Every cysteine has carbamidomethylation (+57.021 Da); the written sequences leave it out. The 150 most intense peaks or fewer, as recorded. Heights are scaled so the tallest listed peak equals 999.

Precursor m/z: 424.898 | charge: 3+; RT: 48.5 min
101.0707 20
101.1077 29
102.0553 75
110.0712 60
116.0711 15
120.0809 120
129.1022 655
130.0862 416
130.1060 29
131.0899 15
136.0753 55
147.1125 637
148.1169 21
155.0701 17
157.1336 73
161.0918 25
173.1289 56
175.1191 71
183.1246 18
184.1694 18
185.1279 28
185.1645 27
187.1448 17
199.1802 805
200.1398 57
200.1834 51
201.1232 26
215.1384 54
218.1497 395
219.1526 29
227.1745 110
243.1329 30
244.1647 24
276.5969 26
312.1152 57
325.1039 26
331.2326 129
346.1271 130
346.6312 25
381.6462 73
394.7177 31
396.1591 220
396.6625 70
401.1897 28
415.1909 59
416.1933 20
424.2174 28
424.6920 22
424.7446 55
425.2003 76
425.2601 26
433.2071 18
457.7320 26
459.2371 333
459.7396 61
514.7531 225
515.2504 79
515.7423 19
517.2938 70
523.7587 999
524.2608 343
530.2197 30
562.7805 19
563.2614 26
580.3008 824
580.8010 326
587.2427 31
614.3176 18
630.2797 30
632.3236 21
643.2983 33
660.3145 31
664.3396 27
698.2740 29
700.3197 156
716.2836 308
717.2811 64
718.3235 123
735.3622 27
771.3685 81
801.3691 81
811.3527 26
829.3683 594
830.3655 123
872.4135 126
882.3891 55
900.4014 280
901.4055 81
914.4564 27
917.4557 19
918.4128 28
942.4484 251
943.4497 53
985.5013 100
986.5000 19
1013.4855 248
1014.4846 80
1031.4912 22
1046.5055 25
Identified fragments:
mz,ion
523.7587,y9(2+)
580.3008,y10(2+)
199.1802,a2
129.1022,y1-H2O
147.1125,y1
130.0862,y1-NH3
218.1497,y2
524.2608,y9(2+) iso1
459.2371,y8(2+)
580.8010,y10(2+) iso1
942.4484,b8
514.7531,y9-H2O(2+)
331.2326,y3
227.1745,b2
515.2504,y9-H2O(2+) iso1
102.0553,E immonium
157.1336,internal LA-CO
517.2938,y5
459.7396,y8(2+) iso1
415.1909,internal EER
200.1398,y2-H2O
215.1384,internal IE-CO
943.4497,b8 iso1
200.1834,a2 iso1
394.7177,y7(2+)
243.1329,internal IE
530.2197,internal EERD
101.1077,K immonium
130.1060,y1-H2O iso1
219.1526,y2 iso1
185.1279,internal LA
914.4564,a8
201.1232,y2-NH3
1046.5055,y9
632.3236,y6
148.1169,y1 iso1
416.1933,internal EER iso1
614.3176,y6-H2O
131.0899,y1-NH3 iso1
Assignment: IIEERDGELAK (confidence 99%)
PTMs: none
Matched intensity: 63%
Protein's organism: Drosophila melanogaster

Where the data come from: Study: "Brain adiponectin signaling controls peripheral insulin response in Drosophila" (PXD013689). Origin (species): Drosophila melanogaster. Conditions of this sample: material: whole larvae lysate; extract: anti-Myc immunoprecipitation. Proteins were cut into peptides with trypsin. Acquired on Q Exactive.